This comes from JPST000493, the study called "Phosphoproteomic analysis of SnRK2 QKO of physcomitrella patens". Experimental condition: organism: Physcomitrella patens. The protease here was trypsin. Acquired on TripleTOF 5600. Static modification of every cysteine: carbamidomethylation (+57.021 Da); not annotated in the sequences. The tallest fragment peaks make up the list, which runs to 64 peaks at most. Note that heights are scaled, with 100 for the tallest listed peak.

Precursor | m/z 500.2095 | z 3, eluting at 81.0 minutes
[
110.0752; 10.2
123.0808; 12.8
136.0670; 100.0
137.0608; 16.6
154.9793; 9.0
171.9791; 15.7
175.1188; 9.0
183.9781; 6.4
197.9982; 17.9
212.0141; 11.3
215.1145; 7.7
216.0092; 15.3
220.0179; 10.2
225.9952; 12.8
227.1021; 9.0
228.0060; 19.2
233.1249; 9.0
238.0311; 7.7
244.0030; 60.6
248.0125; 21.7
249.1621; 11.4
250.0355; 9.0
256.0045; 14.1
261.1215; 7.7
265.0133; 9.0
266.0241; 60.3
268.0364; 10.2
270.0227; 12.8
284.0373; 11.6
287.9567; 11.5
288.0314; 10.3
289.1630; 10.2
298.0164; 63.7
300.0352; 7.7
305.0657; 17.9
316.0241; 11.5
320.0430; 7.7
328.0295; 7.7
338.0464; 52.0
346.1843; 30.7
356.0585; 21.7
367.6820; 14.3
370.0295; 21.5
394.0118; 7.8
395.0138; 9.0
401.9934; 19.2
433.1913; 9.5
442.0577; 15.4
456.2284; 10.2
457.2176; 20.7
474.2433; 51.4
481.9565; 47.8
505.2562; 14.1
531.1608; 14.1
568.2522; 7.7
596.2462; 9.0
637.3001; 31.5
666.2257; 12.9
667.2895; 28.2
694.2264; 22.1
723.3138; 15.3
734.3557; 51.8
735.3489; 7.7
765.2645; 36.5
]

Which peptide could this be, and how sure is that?
HS[Phospho]PEYAPYQGGGR [99%]

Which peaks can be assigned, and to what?
y1+ = 175.1188; y3+ = 289.1630; y4+ = 346.1843; y5+ = 474.2433; y6+ = 637.3001; y7+ = 734.3557; y7++ = 367.6820; b2+ = 305.0657; b4+ = 531.1608; b5+ = 694.2264; b6+ = 765.2645; y2-NH3+ = 215.1145; y5-NH3+ = 457.2176; b5-H3PO4+ = 596.2462; b6-H3PO4+ = 667.2895; a5+ = 666.2257

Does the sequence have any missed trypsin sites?
No, none.